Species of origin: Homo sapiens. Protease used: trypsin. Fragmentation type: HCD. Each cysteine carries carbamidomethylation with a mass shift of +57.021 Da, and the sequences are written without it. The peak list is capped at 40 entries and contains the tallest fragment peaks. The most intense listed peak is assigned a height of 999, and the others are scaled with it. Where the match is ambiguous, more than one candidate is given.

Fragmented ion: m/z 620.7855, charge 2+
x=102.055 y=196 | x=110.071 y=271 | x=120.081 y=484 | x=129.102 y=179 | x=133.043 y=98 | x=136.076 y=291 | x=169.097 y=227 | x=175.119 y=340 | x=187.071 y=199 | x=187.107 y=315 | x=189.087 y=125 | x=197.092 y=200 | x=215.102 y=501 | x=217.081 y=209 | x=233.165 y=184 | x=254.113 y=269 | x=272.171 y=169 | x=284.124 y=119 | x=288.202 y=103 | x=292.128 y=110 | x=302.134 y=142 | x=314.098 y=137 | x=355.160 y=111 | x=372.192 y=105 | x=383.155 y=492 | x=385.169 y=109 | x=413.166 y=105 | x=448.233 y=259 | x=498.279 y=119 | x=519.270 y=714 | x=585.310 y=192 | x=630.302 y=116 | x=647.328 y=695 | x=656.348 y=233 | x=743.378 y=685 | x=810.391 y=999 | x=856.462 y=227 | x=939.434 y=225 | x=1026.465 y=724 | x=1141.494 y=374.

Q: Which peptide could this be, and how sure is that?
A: VDSEYQACLR [very high]

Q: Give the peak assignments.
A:
175.119  y1
288.202  y2
448.233  y3
519.270  y4
647.328  y5
810.391  y6
939.434  y7
1026.465  y8
1141.494  y9
215.102  b2
302.134  b3
630.302  y5-NH3
197.092  b2-H2O
284.124  b3-H2O
413.166  b4-H2O
187.107  a2
189.087  int SE-CO
217.081  int SE
292.128  int YQ
102.055  Imm-E
133.043  Imm-C(cam)
136.076  Imm-Y